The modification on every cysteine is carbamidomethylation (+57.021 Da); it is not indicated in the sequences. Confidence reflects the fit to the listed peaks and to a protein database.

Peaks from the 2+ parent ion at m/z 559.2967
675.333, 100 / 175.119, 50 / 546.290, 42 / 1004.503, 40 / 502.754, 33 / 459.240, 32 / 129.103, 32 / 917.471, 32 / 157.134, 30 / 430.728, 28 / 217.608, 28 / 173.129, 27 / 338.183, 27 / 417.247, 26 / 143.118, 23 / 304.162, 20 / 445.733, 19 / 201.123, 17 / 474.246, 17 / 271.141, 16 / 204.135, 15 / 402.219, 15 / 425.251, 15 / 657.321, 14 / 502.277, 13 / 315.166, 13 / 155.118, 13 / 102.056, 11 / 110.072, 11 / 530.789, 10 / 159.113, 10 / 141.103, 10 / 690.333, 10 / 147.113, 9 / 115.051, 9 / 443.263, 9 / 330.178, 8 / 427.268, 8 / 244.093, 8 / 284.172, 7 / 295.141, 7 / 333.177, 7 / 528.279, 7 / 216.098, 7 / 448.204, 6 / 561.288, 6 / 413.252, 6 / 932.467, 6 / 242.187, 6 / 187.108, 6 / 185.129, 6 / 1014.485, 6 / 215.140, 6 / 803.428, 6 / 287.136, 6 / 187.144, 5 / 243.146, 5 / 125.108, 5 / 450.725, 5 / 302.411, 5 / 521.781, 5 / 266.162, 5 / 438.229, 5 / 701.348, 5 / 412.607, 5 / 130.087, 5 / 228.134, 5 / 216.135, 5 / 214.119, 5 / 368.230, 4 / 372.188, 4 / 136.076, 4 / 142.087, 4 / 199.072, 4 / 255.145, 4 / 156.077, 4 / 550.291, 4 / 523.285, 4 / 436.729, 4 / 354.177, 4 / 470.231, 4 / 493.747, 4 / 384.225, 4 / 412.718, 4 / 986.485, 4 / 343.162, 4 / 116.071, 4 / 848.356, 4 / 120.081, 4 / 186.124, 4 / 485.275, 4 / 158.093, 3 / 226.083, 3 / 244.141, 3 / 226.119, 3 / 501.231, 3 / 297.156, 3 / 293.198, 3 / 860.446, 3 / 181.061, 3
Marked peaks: 675.333 y5 | 175.119 y1 | 546.290 y4 | 1004.503 y7 | 502.754 y7++ | 459.240 y6++ | 917.471 y6 | 173.129 a2 | 417.247 y3 | 304.162 y2 | 201.123 b2 | 425.251 b3-H2O | 657.321 y5-H2O | 102.056 imm E | 443.263 b3 | 330.178 int SK(gg) | 528.279 y4-H2O | 287.136 y2-NH3 | 450.725 y6-NH3++ | 701.348 b5 | 372.188 int K(gg)E | 550.291 p-H2O++ | 354.177 int K(gg)E-H2O | 493.747 y7-H2O++ | 986.485 y7-H2O | 158.093 y1-NH3 | 501.231 int K(gg)EE
Peptide call: LSK(gg)EEIER [99%]
Modifications: a diglycine remnant of ubiquitin on K3 | Chemical formula: C46H80N14O18 | Calculated monoisotopic mass: 1116.5775 Da | Error: +1.2 ppm | Intensity explained: 46% | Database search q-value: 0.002 | Precursor neutral mass: 1116.579 Da | Stretches of unproven order: none

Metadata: The origin of the sample is Homo sapiens. Sample conditions: strain: U2OS; material: cells; treatment: MG132 (proteasome inhibitor); dose: 10 µM; time: 4 h; medium: DMEM with 10% fetal bovine serum; extract: diGly (K-ε-GG) antibody enrichment; fraction: pool P2. The enzyme used for digestion was trypsin. The peptide ions were fragmented by HCD; the mass spectrometer was Q Exactive.